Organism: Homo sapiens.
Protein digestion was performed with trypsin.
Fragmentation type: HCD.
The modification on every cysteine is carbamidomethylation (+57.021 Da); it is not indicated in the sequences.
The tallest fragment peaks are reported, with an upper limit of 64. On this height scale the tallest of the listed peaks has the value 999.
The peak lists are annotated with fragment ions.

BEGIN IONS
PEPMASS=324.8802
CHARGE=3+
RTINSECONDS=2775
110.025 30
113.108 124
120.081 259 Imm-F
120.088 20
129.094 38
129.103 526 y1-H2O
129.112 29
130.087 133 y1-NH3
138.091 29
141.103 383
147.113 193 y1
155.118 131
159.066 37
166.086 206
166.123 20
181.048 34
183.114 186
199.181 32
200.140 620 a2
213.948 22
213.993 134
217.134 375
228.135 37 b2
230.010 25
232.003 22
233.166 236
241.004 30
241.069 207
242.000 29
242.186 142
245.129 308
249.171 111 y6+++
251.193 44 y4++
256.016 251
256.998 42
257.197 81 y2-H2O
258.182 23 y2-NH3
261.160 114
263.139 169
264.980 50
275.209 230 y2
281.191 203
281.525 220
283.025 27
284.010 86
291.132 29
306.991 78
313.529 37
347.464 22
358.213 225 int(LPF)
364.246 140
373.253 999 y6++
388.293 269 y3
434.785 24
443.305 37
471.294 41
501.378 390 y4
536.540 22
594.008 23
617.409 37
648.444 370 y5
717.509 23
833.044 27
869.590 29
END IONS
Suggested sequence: NLPFLIKK
P(correct): 0.99
Modified residues: none; Molecular formula: C48H81N11O10; Calculated mass: 971.6168 Da; Explained intensity: 50%; Protein: Protein PAT1 homolog 1 (PATL1, Q86TB9); Protein positions: 619-626